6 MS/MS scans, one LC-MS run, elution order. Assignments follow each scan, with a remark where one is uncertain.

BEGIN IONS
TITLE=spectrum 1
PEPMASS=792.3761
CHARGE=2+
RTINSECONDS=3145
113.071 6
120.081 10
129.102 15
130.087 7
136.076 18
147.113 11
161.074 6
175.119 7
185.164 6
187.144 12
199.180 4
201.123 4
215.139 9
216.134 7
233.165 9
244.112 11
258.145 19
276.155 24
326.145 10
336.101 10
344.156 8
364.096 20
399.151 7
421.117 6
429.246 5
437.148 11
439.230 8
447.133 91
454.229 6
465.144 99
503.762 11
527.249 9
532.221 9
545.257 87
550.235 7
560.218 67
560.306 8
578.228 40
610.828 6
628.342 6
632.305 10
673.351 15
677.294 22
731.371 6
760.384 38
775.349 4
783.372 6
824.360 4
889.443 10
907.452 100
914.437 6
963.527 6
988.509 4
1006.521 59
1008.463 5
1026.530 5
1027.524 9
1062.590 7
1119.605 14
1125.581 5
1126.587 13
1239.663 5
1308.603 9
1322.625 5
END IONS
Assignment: C[Pyro-carbamidomethyl]GYTLVFSKPGDEK [70%]
What each peak is:
y1 +K	147.113
y2 +E	276.155
y5 +PGD	545.257
y6 +K	673.351
y7 +S	760.384
y8 +F	907.452
y8^2	454.229
y9 +V	1006.521
y9^2	503.762
y10 +L	1119.605
y10^2	560.306
y11^2 +T	610.828
b3 +C[Pyro-carbamidomethyl]GY	364.096
b4 +T	465.144
b5 +L	578.228
b6 +V	677.294
b7 +F	824.360
b12	1308.603
y1-H2O	129.102
y1-NH3	130.087
y2-H2O	258.145
y5-H2O	527.249
y8-H2O	889.443
y9-H2O	988.509
b4-H2O	447.133
b5-H2O	560.218
a3	336.101
a4	437.148
a5	550.235
p-H2O^2	783.372
internal TL-CO	187.144
internal TL	215.139
internal SK	216.134
internal PGDE	399.151
immonium F	120.081
immonium Y	136.076

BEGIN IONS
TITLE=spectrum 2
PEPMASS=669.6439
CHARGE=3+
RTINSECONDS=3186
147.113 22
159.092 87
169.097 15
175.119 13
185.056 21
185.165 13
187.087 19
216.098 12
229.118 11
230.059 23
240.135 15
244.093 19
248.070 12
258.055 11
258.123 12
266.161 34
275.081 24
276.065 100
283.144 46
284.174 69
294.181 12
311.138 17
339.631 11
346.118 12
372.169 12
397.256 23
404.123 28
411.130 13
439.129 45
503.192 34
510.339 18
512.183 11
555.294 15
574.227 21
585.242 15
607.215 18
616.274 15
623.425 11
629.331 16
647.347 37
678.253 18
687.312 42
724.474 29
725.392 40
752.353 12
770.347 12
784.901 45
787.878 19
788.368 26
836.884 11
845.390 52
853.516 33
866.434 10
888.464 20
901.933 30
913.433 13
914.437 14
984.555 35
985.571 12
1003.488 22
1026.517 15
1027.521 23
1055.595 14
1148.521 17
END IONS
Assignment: AYHDSITSQ[Deamidated]DYGLNFFK [65%]; or AYHDSITSQDYGLNFFK as its M+1 isotope [25%]
What each peak is, taking the likeliest candidate:
y1 +K	147.113
y2 +F	294.181
y4 +NF	555.294
y6 +GL	725.392
y7 +Y	888.464
y8 +D	1003.488
b3 +AYH	372.169
b5 +DS	574.227
b6 +I	687.312
b7 +T	788.368
y13-NH3^2	752.353
b7-H2O	770.347

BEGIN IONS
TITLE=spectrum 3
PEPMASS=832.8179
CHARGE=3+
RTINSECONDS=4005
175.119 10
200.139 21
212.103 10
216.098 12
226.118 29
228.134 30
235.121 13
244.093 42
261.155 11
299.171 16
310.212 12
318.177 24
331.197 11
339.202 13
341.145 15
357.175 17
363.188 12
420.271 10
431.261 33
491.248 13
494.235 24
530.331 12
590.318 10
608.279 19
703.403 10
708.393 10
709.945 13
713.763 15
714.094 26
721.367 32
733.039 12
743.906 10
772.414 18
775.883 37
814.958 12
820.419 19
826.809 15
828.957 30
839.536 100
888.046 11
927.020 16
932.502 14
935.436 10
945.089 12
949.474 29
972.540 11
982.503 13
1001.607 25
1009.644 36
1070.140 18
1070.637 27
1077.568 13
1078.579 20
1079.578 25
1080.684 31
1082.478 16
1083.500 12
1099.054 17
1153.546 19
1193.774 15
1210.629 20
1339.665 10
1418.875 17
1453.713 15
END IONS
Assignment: NELHNLLDKPQLAGIPVLVLGNK as its M+1 isotope [99%]
What each peak is:
y2 +NK	261.155
y3 +G	318.177
y4 +L	431.261
y5 +V	530.331
y8 +PVL	839.536
y8^2	420.271
y10 +GI	1009.644
y11 +A	1080.684
y12 +L	1193.774
y14 +PQ	1418.875
y14^2	709.945
y17^2 +LDK	888.046
y19^2 +NL	1001.607
y20^2 +H	1070.140
y20^3	713.763
b2 +NE	244.093
b3 +L	357.175
b4 +H	494.235
b5 +N	608.279
b6 +L	721.367
b8 +LD	949.474
b9 +K	1077.568
b12^2 +PQL	708.393
b13^2 +A	743.906
b14^2 +G	772.414
b15^2 +I	828.957
b17^2 +PV	927.020
a2	216.098
p-NH3^3	826.809
internal NL-CO	200.139
internal PQ	226.118
internal NL	228.134
internal IPV	310.212
internal PQL	339.202
y20^3 M+1	714.094
y20^2 M+1	1070.637
b9 M+1	1078.579
b9 M+2	1079.578

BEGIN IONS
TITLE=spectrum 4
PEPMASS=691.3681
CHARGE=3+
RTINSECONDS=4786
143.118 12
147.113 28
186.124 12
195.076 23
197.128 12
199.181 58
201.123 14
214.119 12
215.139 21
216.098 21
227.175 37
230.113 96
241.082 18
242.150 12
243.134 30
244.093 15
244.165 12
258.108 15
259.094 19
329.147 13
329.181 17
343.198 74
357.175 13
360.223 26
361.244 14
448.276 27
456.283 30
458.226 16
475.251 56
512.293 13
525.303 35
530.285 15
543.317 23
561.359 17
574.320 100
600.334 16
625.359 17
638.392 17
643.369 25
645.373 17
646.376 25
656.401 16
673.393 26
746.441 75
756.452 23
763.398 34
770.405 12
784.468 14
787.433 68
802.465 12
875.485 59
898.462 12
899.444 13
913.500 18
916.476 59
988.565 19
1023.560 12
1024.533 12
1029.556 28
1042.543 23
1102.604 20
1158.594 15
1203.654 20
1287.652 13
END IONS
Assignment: TQLLSLQEELENVVDNVK as its M+1 isotope [99%]
What each peak is:
y1 +K	147.113
y3 +NV	360.223
y4 +D	475.251
y5 +V	574.320
y6 +V	673.393
y7 +N	787.433
y8 +E	916.476
y9 +L	1029.556
y10 +E	1158.594
y11 +E	1287.652
b2 +TQ	230.113
b3 +L	343.198
b4 +L	456.283
b5 +S	543.317
b6 +L	656.401
b8 +QE	913.500
b9 +E	1042.543
y4-NH3	458.226
y7-NH3	770.405
y8-H2O	898.462
y8-NH3	899.444
b5-H2O	525.303
b6-H2O	638.392
b9-H2O	1024.533
internal NV-CO	186.124
internal LL-CO	199.181
internal LS	201.123
internal NV	214.119
internal EL-CO	215.139
internal EN-CO	216.098
internal LL	227.175
internal EE-H2O	241.082
internal QL	242.150
internal EL	243.134
internal EN	244.093
internal QE	258.108
internal EE	259.094
internal VDN	329.147
internal SLQ	329.181
internal LEN	357.175

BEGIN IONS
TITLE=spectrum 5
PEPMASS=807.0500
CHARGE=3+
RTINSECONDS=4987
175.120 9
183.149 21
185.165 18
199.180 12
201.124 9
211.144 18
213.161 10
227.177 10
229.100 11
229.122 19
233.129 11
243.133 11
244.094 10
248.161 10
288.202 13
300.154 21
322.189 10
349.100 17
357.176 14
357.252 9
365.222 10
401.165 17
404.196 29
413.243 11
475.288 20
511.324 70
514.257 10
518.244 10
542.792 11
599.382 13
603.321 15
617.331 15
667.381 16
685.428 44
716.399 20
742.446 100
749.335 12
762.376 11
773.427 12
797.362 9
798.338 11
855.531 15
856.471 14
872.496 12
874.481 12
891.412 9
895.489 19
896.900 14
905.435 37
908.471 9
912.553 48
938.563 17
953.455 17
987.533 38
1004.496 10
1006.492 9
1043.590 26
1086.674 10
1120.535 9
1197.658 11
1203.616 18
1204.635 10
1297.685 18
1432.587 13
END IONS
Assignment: N[Deamidated]GLDILC[Carbamidomethyl]EFTDQQHIIDAMGK [35%]
What each peak is:
y15^2	896.900
y16^2 +L	953.455
b4	401.165
b5 +I	514.257

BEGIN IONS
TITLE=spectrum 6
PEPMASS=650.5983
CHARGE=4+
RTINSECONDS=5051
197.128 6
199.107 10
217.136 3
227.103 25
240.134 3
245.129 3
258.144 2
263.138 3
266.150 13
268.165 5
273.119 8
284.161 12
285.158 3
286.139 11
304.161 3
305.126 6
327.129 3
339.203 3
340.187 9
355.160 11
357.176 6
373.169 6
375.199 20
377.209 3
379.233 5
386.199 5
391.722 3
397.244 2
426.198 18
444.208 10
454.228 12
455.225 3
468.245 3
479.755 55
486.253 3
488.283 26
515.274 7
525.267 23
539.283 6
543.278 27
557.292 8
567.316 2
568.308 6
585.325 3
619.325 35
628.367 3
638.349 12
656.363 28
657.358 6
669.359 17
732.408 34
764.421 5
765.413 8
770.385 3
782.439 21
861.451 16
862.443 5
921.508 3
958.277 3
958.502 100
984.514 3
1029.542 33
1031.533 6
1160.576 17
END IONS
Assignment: VADASVIPVSITGNLMAPEIMIAER as its M+2 isotope [95%]
What each peak is:
y2 +ER	304.161
y3 +A	375.199
y4 +I	488.283
y5 +M	619.325
y6 +I	732.408
y7 +E	861.451
y8 +P	958.502
y8^2	479.755
y9 +A	1029.542
y9^2	515.274
y10 +M	1160.576
b3 +VAD	286.139
b4 +A	357.176
b5 +S	444.208
b6 +V	543.278
b7 +I	656.363
b5-H2O	426.198
b6-H2O	525.267
b7-H2O	638.349
b10-H2O	921.508
a3	258.144
a7	628.367
internal PV	197.128
internal PE-CO	199.107
internal PE	227.103
internal PVS-H2O	266.150
internal TGN	273.119
internal PVS	284.161
internal GNL	285.158
internal PEI	340.187
internal DASV	373.169
internal SVIP	397.244

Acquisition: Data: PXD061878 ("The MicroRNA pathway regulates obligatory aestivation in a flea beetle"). Sampled organism(s): Psylliodes chrysocephalus. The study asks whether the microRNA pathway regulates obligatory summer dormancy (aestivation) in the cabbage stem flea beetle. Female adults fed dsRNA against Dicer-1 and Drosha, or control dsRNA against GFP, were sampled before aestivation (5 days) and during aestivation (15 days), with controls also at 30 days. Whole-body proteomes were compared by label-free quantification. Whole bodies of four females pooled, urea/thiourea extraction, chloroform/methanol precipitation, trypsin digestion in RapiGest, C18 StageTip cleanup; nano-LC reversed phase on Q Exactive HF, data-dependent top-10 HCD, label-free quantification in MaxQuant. The sample: material: whole body, adult females (pool of 4). Digestion: trypsin. Fragmentation type: HCD.